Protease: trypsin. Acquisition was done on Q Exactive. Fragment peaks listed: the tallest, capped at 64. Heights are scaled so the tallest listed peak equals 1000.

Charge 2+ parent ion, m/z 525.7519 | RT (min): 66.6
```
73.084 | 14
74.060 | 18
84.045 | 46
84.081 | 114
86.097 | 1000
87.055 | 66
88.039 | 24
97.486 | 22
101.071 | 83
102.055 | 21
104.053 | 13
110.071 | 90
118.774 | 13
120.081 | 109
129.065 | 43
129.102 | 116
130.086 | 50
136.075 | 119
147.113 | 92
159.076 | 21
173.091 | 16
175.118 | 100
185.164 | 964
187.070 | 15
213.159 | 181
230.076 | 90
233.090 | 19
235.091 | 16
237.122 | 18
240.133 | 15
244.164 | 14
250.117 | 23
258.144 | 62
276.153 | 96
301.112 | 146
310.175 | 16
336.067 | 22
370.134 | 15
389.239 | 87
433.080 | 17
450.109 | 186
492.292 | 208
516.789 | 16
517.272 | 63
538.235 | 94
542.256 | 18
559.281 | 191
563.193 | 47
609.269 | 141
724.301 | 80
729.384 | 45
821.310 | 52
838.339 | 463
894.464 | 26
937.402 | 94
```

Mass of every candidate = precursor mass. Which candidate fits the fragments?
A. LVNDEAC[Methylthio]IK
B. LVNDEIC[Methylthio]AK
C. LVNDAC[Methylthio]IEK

LVNDAC[Methylthio]IEK, labeled C. The matched b and y ions number 6 for A, 6 for B and 9 for C.

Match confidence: 99%
Marked peaks:
- 84.045: immonium E-H2O
- 84.081: immonium K-NH3
- 86.097: immonium L/I
- 87.055: immonium N
- 88.039: immonium D
- 102.055: immonium E
- 129.102: y(1)-H2O
- 130.086: y(1)-NH3
- 147.113: y(1)
- 159.076: int(DA-CO)
- 185.164: a(2)
- 187.070: int(DA)
- 213.159: b(2)
- 230.076: int(ND)
- 258.144: y(2)-H2O
- 276.153: y(2)
- 301.112: int(NDA)
- 310.175: b(3)-NH3
- 336.067: int(DAC[Methylthio])
- 389.239: y(3)
- 450.109: int(NDAC[Methylthio])
- 538.235: y(4)
- 609.269: y(5)
- 724.301: y(6)
- 821.310: y(7)-NH3
- 838.339: y(7)
- 937.402: y(8)